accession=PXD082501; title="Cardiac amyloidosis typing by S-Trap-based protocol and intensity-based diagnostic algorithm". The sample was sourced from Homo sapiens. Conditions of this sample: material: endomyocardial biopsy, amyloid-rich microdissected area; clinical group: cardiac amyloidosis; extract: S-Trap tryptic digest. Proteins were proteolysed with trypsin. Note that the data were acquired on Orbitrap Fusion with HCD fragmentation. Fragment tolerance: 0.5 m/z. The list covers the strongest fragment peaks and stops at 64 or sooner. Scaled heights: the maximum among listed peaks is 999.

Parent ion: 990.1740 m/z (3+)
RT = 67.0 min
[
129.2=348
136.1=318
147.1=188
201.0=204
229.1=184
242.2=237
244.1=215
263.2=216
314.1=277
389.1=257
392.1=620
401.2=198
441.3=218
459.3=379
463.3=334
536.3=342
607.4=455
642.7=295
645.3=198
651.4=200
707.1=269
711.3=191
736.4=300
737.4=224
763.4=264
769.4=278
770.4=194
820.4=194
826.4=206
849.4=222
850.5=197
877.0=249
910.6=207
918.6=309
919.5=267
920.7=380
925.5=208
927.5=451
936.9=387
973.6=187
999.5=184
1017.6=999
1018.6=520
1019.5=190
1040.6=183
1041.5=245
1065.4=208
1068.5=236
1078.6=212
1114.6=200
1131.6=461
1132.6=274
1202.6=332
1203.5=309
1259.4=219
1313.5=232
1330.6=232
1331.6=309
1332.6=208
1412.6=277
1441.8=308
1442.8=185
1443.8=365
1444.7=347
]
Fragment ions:
mz,ion
147.1,y(1) +K
389.1,y(4) +GNA
536.3,y(5) +F
607.4,y(6) +A
736.4,y(7) +E
849.4,y(8) +L
1017.6,y(10) +PA
1131.6,y(11) +N
1202.6,y(12) +A
1330.6,y(13) +Q
1443.8,y(14) +I
244.1,b(2) +KD
459.3,b(4) +QS
769.4,b(7) +PGK[+27.9949]
826.4,b(8) +G
927.5,b(9) +T
1040.6,b(10) +L
642.7,b(12)^2 +ED
1412.6,b(13) +Q
707.1,b(13)^2
763.4,b(14)^2 +I
820.4,b(15)^2 +I
651.4,b(18)^3 +QAN
129.2,y(1)-H2O
201.0,y(2)-NH3
314.1,y(3)-H2O
999.5,y(10)-H2O
1114.6,y(11)-NH3
441.3,b(4)-H2O
910.6,b(17)-H2O^2
1018.6,y(10) iso1
1132.6,y(11) iso1
1203.5,y(12) iso1
1444.7,y(14) iso1
Candidates, best first:
- KDQSPGK[+27.9949]GTLEDQIIQANPALEAFGNAK (low)
Neutral mass: 2967.500 Da